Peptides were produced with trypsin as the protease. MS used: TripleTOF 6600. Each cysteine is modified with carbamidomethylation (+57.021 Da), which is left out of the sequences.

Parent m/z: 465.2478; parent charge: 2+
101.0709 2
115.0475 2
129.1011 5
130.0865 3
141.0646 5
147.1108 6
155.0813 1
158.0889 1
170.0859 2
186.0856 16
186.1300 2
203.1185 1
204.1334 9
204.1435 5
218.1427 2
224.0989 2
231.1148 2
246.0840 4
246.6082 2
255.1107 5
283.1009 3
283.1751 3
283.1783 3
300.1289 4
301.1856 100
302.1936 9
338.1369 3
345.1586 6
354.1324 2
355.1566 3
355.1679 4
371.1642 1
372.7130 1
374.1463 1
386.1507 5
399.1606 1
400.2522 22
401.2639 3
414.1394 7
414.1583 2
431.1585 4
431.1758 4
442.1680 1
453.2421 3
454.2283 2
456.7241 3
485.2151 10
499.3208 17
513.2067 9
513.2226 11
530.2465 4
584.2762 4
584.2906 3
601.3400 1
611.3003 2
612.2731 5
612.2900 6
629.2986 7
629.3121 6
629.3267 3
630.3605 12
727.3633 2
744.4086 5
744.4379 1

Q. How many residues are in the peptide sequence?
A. 10 residues.

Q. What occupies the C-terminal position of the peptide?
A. Lysine (K).

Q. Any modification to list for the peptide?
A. No modification to report.

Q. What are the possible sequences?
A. {"GGANMVVPGK": 0.99}

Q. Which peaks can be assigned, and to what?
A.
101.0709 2 ?
115.0475 2 b2
129.1011 5 y1-H2O
130.0865 3 y1-NH3
141.0646 5 ?
147.1108 6 y1
155.0813 1 int PG
158.0889 1 a3
170.0859 2 ?
186.0856 16 b3
186.1300 2 ?
203.1185 1 int MV-CO
204.1334 9 y2
204.1435 5 ?
218.1427 2 ?
224.0989 2 ?
231.1148 2 int MV
246.0840 4 ?
246.6082 2 ?
255.1107 5 ?
283.1009 3 b4-NH3
283.1751 3 y3-H2O
283.1783 3 ?
300.1289 4 b4
301.1856 100 y3
302.1936 9 y3 isotope
338.1369 3 ?
345.1586 6 int NMV
354.1324 2 ?
355.1566 3 ?
355.1679 4 ?
371.1642 1 ?
372.7130 1 y7 2+
374.1463 1 int GANM
386.1507 5 ?
399.1606 1 ?
400.2522 22 y4
401.2639 3 ?
414.1394 7 b5-NH3
414.1583 2 ?
431.1585 4 ?
431.1758 4 b5
442.1680 1 ?
453.2421 3 ?
454.2283 2 ?
456.7241 3 precursor-NH3 2+
485.2151 10 ?
499.3208 17 y5
513.2067 9 b6-NH3
513.2226 11 ?
530.2465 4 b6
584.2762 4 ?
584.2906 3 ?
601.3400 1 ?
611.3003 2 b7-H2O
612.2731 5 b7-NH3
612.2900 6 ?
629.2986 7 ?
629.3121 6 b7
629.3267 3 ?
630.3605 12 y6
727.3633 2 y7-NH3
744.4086 5 y7
744.4379 1 ?